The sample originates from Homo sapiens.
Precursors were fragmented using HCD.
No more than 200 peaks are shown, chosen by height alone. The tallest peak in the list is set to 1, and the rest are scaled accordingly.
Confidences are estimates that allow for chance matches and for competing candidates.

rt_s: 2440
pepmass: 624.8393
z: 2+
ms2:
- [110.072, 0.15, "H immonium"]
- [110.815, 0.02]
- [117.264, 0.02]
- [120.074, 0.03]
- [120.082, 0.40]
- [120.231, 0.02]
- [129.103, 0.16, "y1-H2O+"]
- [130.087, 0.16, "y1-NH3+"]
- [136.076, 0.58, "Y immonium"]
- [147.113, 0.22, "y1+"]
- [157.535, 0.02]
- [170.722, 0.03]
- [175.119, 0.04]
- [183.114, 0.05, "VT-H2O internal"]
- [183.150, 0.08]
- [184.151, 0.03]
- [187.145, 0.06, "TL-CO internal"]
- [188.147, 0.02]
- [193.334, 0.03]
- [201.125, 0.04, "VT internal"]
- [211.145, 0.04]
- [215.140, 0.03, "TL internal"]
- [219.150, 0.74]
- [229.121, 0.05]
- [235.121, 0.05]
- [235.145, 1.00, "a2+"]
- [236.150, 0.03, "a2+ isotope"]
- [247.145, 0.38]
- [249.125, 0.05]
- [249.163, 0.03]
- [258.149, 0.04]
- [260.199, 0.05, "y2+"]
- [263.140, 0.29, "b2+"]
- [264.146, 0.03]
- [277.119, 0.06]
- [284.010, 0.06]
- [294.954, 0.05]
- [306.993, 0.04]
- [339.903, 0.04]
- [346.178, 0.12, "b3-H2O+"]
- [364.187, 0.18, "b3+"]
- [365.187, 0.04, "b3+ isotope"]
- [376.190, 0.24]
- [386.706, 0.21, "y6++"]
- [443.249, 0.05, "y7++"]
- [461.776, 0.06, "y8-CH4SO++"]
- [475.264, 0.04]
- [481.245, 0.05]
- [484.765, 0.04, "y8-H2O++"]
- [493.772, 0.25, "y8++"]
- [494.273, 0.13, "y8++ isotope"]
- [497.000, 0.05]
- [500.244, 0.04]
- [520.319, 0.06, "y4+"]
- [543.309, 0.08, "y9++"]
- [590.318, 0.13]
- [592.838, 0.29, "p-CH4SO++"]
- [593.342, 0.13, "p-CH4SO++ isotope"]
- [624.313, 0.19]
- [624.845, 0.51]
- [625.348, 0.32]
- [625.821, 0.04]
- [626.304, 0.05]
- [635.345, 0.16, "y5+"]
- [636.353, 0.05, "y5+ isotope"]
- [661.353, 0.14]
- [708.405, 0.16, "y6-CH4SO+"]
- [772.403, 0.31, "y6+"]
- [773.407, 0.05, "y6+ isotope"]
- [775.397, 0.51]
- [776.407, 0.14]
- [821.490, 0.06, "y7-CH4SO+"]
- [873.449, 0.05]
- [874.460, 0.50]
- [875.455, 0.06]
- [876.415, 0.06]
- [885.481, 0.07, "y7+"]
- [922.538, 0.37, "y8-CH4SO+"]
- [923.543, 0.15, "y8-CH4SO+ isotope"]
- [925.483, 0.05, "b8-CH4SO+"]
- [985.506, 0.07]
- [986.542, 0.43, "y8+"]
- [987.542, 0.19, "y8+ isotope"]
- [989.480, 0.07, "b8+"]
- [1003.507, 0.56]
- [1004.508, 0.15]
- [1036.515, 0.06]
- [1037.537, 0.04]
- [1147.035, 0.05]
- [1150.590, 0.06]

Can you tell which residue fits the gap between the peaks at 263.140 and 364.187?
Gap of 101.047 observed, consistent with residue mass 101.048 for threonine (T).

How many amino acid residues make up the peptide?
It has 10 residues.

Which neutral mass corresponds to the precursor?
Neutral mass: 1247.664 Da; formula: (m/z − 1.00728) × 2.

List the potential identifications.
YVTLHDM[Oxidation]ILK (99%)

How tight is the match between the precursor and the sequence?
m/z calculated: 624.8365. Resulting error: +4.5 ppm.